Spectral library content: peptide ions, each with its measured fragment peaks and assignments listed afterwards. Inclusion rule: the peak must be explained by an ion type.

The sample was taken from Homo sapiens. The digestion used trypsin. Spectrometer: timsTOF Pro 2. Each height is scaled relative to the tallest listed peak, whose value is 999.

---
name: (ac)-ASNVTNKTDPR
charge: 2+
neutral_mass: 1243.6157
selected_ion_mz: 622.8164
mz_values: [255.141,272.170,414.198,459.217,488.250,515.247,611.278,616.340,831.424,858.445,955.461,973.453]
intensity_values: [43,387,112,68,40,172,62,64,236,65,64,999]
assignment: ["y2-NH3","y2","b4","internal NKTD","y4","b5","b6-H2O","y5","y7","b8","b9-H2O","b9"]
Probability: 99%